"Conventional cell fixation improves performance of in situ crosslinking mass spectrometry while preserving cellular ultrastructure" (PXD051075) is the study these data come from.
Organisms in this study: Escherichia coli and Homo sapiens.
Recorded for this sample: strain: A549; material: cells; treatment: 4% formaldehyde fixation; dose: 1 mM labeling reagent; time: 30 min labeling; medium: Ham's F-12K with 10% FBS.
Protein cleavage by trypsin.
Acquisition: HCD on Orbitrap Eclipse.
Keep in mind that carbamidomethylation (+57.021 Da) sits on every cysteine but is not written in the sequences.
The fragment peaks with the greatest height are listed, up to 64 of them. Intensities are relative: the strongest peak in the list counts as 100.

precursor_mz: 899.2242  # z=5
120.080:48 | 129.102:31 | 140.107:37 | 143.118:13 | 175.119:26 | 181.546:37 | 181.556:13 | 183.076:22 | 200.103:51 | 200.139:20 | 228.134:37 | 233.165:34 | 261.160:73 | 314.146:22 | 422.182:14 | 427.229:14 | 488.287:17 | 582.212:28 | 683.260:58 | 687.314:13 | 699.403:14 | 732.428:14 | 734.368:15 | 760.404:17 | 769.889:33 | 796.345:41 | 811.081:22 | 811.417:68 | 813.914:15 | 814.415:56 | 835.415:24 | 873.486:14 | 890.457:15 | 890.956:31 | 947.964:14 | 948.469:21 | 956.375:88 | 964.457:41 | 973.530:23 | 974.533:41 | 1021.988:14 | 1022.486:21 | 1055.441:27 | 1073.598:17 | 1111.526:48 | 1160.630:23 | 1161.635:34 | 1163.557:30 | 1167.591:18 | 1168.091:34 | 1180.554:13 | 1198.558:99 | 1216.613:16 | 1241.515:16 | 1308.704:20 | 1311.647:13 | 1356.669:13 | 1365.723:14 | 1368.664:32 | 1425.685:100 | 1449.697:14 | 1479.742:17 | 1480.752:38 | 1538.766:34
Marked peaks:
175.119 y1
422.182 y3
582.212 y4
683.260 y5
796.345 y6
956.375 y7
1055.441 y8
1241.515 y10
200.103 b2
314.146 b3
427.229 b4
183.076 b2-NH3
1479.742 b26-H2O²⁺
120.080 Imm-F
Possible identities:
1) AQNLNPMVDVKVDTEDIEKKPESFFTQFDAVCLTCCSR	probable, 90%
Mods: only the fixed ones
Calculated monoisotopic mass: 4491.0855 Da
Precursor mass error: -0.2 ppm
Share of listed intensity explained: 25%
Protein match: SUMO-activating enzyme subunit 1 (SAE1, Q9UBE0)
Position in protein: 99-136
Organism: Homo sapiens
Probable co-eluting peptide: LFIGGLSFETTEESLR (2+), giving b2 261.160, b5 488.287, y6 734.368, y7 835.415, y8 964.457, y9 1111.526, y10 1198.558, y11 1311.647, y12 1368.664, y13 1425.685, y14 1538.766